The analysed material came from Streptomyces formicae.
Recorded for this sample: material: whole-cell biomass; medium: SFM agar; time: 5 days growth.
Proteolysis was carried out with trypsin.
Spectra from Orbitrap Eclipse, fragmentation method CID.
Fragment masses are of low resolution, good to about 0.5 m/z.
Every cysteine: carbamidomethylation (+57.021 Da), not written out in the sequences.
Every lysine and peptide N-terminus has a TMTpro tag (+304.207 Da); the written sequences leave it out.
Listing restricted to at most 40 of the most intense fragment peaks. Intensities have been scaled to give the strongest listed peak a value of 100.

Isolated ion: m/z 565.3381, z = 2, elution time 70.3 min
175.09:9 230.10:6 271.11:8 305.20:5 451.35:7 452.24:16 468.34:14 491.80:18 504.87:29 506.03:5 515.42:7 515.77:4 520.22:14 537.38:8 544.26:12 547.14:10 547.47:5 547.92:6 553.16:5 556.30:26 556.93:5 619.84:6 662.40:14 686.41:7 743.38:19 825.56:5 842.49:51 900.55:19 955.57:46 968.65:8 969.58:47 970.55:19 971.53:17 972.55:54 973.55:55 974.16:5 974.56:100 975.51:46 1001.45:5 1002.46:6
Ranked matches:
  YFAGVIR (0.65)
  YFAGVLR (0.30)
Mass alone cannot separate the I and L versions.
Neutral mass: 1128.662 Da
Ions assigned, assuming the first:
* 175.09 = y1
* 271.11 = y2-NH3
* 468.34 = b1
* 515.42 = y5
* 556.30 = precursor-H2O 2+
* 662.40 = y6
* 686.41 = b3
* 743.38 = b4
* 842.49 = b5
* 955.57 = b6